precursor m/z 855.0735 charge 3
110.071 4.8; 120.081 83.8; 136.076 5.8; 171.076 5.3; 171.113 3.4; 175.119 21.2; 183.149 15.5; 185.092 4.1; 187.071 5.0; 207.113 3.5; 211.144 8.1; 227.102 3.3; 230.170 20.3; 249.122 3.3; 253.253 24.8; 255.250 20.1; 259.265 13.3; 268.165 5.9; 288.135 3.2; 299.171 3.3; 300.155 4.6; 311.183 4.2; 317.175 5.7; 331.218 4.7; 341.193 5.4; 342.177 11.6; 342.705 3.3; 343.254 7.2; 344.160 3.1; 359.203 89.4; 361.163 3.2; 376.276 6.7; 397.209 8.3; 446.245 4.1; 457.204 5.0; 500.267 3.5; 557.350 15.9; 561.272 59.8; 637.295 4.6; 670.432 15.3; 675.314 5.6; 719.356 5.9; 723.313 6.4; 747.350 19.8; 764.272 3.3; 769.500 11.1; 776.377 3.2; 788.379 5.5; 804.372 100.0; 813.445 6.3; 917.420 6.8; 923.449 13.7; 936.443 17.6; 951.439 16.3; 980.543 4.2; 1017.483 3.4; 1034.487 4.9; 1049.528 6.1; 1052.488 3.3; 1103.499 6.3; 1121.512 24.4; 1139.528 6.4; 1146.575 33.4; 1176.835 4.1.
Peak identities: 175.119 y1 +R | 359.203 y3 +PS | 637.295 y5 +YD | 936.443 y8 +GEL | 1049.528 y9 +L | 1146.575 y10 +P | 446.245 b2 +[+229.1629]-ES | 561.272 b3 +D | 747.350 b4 +W | 804.372 b5 +G | 951.439 b6 +F | 1052.488 b7 +T | 1139.528 b8 +S | 341.193 y3-H2O | 342.177 y3-NH3 | 457.204 y4-NH3 | 1034.487 b7-H2O | 1121.512 b8-H2O | 331.218 a1 | 719.356 a4 | 776.377 a5 | 923.449 a6 | 171.113 internal LG | 183.149 internal PL-CO | 185.092 internal PS | 187.071 internal GE | 211.144 internal PL | 249.122 internal FT | 268.165 internal PLG | 300.155 internal LGE | 397.209 internal PLGE | 120.081 immonium F | 136.076 immonium Y | 230.170 cleaved tag
Assignment: [+229.1629]-ESDWGFTSFMPLGELYDPSR
Probability: 0.99
Alternatives: none close
Modifications: a TMT 6/10/11-plex tag on the N-terminus; Molecular formula: C114[13C]4H168N25[15N]O36S; Calculated mass: 2562.1940 Da; Mass error: +1.8 ppm; Intensity explained: 75%; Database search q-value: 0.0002; Neutral mass: 2562.199 Da; Order not shown by the fragments: E1-S2, F9-M10, G13-L15, Y16-D17, P18-S19

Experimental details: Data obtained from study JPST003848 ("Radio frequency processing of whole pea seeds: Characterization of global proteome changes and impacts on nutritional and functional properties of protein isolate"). Source species: Lathyrus oleraceus subsp. oleraceus. The sample: material: seed protein isolate. The protein sample was treated with trypsin for digestion. Spectra were acquired on Q Exactive.